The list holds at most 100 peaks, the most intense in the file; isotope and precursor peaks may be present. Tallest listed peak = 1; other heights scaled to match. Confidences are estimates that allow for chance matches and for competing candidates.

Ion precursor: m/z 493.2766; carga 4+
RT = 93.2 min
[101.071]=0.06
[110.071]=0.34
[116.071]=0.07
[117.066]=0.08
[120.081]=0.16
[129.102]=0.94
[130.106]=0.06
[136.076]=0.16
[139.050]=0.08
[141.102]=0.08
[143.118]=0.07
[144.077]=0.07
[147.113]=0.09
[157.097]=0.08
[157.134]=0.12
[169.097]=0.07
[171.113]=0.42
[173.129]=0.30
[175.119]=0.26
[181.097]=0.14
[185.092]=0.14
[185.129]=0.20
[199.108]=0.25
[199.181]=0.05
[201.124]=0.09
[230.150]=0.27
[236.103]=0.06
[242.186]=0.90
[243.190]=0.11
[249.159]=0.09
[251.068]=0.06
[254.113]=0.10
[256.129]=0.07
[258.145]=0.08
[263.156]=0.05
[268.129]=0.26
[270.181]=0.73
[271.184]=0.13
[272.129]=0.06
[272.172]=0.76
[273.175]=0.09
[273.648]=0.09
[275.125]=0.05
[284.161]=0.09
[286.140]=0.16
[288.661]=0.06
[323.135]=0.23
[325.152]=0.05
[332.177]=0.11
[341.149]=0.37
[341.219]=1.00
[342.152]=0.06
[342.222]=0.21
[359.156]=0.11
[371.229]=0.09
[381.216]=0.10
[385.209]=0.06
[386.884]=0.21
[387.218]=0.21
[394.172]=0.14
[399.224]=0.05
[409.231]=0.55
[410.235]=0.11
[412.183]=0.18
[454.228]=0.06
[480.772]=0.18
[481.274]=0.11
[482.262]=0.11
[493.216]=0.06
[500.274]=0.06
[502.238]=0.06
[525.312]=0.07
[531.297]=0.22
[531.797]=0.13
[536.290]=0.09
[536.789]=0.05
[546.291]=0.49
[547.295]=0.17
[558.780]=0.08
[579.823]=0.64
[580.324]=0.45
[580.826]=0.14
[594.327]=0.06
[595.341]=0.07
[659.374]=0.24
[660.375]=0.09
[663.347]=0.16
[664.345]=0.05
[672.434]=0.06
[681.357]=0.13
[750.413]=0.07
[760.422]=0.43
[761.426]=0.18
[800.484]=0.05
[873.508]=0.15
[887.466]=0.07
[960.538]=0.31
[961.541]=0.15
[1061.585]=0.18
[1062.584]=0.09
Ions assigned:
175.119: y1
272.172: y2
409.231: y3
546.291: y4
273.648: y4++
659.374: y5
760.422: y6
873.508: y7
960.538: y8
480.772: y8++
1061.585: y9
531.297: y9++
579.823: y10++
386.884: y10+++
157.097: b1
270.181: b2
341.219: b3
594.327: b6-H2O
681.357: b7-H2O
129.102: a1
242.186: a2
141.102: AP-CO internal
157.134: IA-CO internal
169.097: AP internal
171.113: PT-CO internal
173.129: SL-CO internal
181.097: PT-H2O internal
185.092: PS internal
185.129: IA internal
199.108: PT internal
201.124: SL internal
256.129: APS internal
268.129: PTS-H2O internal
275.125: HH internal
286.140: PTS internal
359.156: PSSS internal
385.209: SSLP internal
399.224: SLPT internal
500.274: PTSLT internal
110.071: imm H
130.106: a1 13C
243.190: a2 13C
271.184: b2 13C
273.175: y2 13C
342.222: b3 13C
387.218: y10+++ 13C
410.235: y3 13C
481.274: y8++ 13C
531.797: y9++ 13C
547.295: y4 13C
580.324: y10++ 13C
580.826: y10++ 13C2
660.375: y5 13C
761.426: y6 13C
961.541: y8 13C
1062.584: y9 13C
Best match: (cam)-VIAPSSSLPTSLTIHHPR, 0.90
PTMs: carbamidomethylation on the N-terminus; Formula: C87H144N26O26; Calculated monoisotopic mass: 1969.0745 Da; Precursor error: +1.4 ppm; Explained intensity: 77%; Source protein: Desmoglein-1 (DSG1, Q02413); Position in protein: 898-915

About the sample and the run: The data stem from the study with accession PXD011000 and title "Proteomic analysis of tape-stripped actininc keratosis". Derived from Homo sapiens. The study evaluates tape stripping of the stratum corneum as a non-invasive way to profile the skin proteome in actinic keratosis. Tape strips from lesional and normal skin of five patients were analysed by label-free LC-MS/MS, each in two technical replicate injections. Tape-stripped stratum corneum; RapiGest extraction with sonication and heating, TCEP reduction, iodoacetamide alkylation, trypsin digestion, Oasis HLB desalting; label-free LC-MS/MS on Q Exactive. Conditions of this sample: material: skin stratum corneum (tape strip); clinical group: actinic keratosis lesion. Proteolytic enzyme: trypsin. Instrument: Q Exactive, HCD.